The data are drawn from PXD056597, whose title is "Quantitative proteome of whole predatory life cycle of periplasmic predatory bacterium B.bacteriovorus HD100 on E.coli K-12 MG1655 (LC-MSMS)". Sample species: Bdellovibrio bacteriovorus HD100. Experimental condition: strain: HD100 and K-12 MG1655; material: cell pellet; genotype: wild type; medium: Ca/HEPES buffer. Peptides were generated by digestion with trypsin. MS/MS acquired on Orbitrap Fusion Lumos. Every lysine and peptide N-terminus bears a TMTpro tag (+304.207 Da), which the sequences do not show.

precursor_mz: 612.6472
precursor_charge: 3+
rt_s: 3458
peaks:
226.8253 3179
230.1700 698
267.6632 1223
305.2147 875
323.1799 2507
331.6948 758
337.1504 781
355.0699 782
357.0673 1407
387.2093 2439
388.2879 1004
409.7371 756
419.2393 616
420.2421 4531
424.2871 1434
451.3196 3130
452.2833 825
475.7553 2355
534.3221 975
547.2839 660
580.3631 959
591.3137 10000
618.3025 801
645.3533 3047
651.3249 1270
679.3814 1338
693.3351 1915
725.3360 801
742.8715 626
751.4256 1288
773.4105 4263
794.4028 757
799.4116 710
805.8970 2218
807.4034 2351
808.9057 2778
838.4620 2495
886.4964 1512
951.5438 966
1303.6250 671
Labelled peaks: y(5) 679.3814; y(6) +D 794.4028; y(7)++ +R 475.7553; b(1) +F 452.2833; b(9)++ 725.3360; a(1) 424.2871; p-CH4SO+++ 591.3137; whole tag 305.2147
Top hit: FM(+15.99)ATDRDYEVLR - highly likely
Mods: oxidation on M2
Formula: C74[13C]7H127N19[15N]2O25S
Monoisotopic mass: 1834.9208 Da
Matched intensity: 26%
Source protein: Elongation factor 4 (lepA, P60930)
Stretches of unproven order: M2-D5, Y8-E9, V10-R12
Probable co-eluting peptide: DPQQIISGNEK (3+, m/z 613.02): y(1) 451.3196; y(2) 580.3631; b(3) 645.3533; y(4) 751.4256; b(4) 773.4105; y(5) 838.4620; b(5) 886.4964; y(6) 951.5438